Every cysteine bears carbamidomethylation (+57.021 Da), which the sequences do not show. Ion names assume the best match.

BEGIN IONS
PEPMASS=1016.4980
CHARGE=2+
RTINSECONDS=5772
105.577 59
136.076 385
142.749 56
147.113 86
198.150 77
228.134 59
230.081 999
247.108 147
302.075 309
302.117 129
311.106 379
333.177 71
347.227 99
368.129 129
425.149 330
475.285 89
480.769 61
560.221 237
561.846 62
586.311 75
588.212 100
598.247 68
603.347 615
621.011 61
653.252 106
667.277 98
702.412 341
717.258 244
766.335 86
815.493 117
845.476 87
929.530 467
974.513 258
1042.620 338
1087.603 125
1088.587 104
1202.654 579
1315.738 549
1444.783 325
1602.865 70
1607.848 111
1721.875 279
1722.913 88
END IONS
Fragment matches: 147.113 y1, 347.227 y3, 475.285 y4, 603.347 y5, 702.412 y6, 815.493 y7, 929.530 y8, 1042.620 y9, 1202.654 y10, 1315.738 y11, 1444.783 y12, 1607.848 y13, 1721.875 y15, 311.106 b2, 368.129 b3, 425.149 b4, 588.212 b5, 717.258 b6, 586.311 y5-NH3, 247.108 b2-CH4SO, 653.252 b6-CH4SO, 766.335 b7-CH4SO, 560.221 a5, 228.134 internal LN, 136.076 imm(Y)
Interpretation: YM(+15.99)GGYELCLNLVQQTVK (almost certain, 99%)
PTMs: oxidation on M2
Calculated mass: 2030.9805 Da
Mass error: +0.4 ppm
Backbone bonds with an ion: 14 of 16
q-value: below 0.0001
Source protein: Fructose-1,6-bisphosphate aldolase, class II (BSQ49_08535, A0A3Q8CKL4)
Taxon: Liquorilactobacillus hordei
Residues whose order the peaks leave open: Y1-M2, T15-V16

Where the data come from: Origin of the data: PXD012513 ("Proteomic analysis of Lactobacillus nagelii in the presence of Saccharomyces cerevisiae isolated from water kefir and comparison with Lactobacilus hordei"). Digestion was done with trypsin. The instrument in this experiment was Q Exactive HF; ions were fragmented by HCD.